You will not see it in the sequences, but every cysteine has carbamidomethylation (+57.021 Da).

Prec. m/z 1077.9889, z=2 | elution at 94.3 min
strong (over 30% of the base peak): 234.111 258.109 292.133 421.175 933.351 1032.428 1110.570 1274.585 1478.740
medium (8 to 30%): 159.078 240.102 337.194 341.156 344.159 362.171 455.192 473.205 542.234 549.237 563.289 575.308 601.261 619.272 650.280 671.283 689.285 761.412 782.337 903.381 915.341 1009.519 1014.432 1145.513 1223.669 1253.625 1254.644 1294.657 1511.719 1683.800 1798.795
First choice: ELGMEEEDVIEVYQEQTGG (90%)
PTMs: none | Chemical formula: C90H139N21O38S | Intensity explained: 39% | Backbone bonds with an ion: 8 of 18 | Source protein: Small ubiquitin-related modifier 1 (SUMO1, P63165) | Protein positions: 79-97 | Neutral mass: 2153.963 Da | Residues whose order the peaks leave open: E1-E6, E7-D8, E11-V12, Q14-E15, T17-G19
Peak labels: {"y3": 234.111, "y4-H2O": 344.159, "y4": 362.171, "internal YQE": 421.175, "y5-H2O": 473.205, "b5-H2O": 542.234, "internal YQEQ": 549.237, "y6-H2O": 601.261, "y6": 619.272, "b6-H2O": 671.283, "b6": 689.285, "y7": 782.337, "b8-H2O": 915.341, "b8": 933.351, "b9": 1032.428, "b10": 1145.513}

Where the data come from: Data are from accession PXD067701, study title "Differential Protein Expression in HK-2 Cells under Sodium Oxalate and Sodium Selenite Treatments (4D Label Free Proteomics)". The sample derives from Homo sapiens. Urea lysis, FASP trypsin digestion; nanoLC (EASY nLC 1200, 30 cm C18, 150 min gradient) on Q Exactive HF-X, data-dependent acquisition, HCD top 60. Conditions of this sample: strain: HK-2; material: cells. Peptides were generated by digestion with trypsin. Fragmented using HCD.